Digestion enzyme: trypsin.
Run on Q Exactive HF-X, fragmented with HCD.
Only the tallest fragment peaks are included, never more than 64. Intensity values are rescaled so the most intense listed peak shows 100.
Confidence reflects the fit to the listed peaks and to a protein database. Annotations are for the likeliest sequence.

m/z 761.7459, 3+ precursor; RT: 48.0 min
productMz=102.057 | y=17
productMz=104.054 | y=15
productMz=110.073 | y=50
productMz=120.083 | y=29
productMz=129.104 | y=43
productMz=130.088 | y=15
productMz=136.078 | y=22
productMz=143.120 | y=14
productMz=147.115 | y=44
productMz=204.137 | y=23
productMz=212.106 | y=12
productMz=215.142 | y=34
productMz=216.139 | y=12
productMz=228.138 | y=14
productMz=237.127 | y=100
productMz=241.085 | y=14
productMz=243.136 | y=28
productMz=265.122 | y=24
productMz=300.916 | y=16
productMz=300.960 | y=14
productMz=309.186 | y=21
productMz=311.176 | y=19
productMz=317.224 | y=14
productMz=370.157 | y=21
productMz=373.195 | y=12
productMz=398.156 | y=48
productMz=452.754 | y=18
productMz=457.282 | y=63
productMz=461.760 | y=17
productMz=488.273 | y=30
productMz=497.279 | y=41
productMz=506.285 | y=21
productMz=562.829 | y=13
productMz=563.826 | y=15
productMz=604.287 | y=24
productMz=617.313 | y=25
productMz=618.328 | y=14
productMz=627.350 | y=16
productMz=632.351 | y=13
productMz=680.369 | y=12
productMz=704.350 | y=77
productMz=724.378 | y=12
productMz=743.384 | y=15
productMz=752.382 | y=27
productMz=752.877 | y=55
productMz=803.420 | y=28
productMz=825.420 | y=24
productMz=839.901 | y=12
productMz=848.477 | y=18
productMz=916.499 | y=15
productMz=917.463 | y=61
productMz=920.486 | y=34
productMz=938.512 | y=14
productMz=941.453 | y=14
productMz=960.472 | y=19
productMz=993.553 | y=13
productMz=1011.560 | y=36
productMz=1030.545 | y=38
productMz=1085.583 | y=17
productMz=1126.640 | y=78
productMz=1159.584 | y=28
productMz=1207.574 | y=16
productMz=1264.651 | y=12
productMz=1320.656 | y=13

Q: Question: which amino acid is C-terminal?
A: K, lysine.

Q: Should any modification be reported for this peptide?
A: Yes, record carbamidomethylation on C17.

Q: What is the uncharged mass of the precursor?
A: Neutral mass = 3 × (m/z − 1.00728) = 2282.216 Da.

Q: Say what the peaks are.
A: 102.057 (a(1)), 129.104 (y(1)-H2O), 130.088 (y(1)-NH3), 147.115 (y(1)), 215.142 (a(2)), 243.136 (b(2)), 311.176 (PNV internal), 457.282 (y(4)), 461.760 (b(9)-H2O++), 497.279 (b(10)-H2O++), 506.285 (b(10)++), 562.829 (b(11)++), 617.313 (y(5)), 627.350 (b(12)++), 704.350 (y(6)), 803.420 (y(7)), 917.463 (y(8)), 993.553 (b(10)-H2O), 1011.560 (b(10)), 1030.545 (y(9)), 1159.584 (y(10))

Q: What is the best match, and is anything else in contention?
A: EISKAPNVTAIELNVSC[+57.0215]PNVK
Probability correct: 99%